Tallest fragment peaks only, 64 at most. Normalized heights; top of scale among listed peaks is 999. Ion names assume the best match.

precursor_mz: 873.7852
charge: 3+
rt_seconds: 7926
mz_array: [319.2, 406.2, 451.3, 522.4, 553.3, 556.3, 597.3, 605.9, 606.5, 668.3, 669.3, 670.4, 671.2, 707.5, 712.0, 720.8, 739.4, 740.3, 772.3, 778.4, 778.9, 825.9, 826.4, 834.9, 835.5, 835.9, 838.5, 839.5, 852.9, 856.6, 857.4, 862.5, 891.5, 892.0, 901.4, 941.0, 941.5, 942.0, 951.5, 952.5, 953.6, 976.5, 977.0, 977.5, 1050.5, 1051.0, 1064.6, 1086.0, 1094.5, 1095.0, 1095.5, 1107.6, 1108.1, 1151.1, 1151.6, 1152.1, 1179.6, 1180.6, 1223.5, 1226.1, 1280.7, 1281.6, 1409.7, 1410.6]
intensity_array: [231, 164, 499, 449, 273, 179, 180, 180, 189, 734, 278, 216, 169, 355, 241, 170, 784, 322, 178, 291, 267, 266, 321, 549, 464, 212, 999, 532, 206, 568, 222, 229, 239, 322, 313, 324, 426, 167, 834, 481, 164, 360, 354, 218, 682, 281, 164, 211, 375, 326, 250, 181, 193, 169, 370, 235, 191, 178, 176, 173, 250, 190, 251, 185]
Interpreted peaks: 838.5 is y8 | 951.5 is y9 | 739.4 is y7 | 668.3 is y6 | 834.9 is b12 2+ | 839.5 is y8 M+1 | 952.5 is y9 M+1 | 941.5 is b14 2+ | 1151.6 is b18 2+ | 976.5 is b15 2+ | 740.3 is y7 M+1 | 778.4 is b11 2+ | 669.3 is y6 M+1 | 553.3 is y5 | 825.9 is b12-H2O 2+ | 1409.7 is y13 | 1280.7 is y12 | 712.0 is b10-H2O 2+ | 891.5 is b13 2+ | 319.2 is y3 | 1108.1 is b17 2+ | 1179.6 is y11 | 1281.6 is y12 M+1 | 1410.6 is y13 M+1 | 605.9 is b8 2+ | 556.3 is b7 2+ | 1180.6 is y11 M+1 | 1223.5 is b20 2+ | 720.8 is b10 2+ | 406.2 is y4 | 1064.6 is y10
Leading candidate: DIADTYK(+304.21)VETDIIVADFSSGR
Posterior probability: 0.99
Modifications: a TMTpro tag on K7
Precursor mass error: -2.4 ppm
Backbone bonds with an ion: 13 of 20
Protein match: Inactive hydroxysteroid dehydrogenase-like protein 1 (HSDL1, Q3SXM5)
Protein positions: 110-130
Order not shown by the fragments: D1-K7, S19-G20

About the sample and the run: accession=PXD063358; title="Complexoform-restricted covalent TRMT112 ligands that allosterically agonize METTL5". The origin of the sample is Homo sapiens. Experimental condition: strain: Ramos; material: cells; extract: streptavidin enrichment of probe-labelled proteins (protein-directed ABPP); method: TMT multiplex, MS3, Orbitrap; multiplexed conditions: DMSO or competitors FWG-1A, FWG-1B, FWG-2A, FWG-2B (50 µM, 3 h) followed by alkyne probes FWG-3A, FWG-3B, FWG-4A, FWG-4B (10 µM, 1 h); fraction: 06. Protease: trypsin. Fragmentation technique: CID. Fragment tolerance: 0.5 m/z.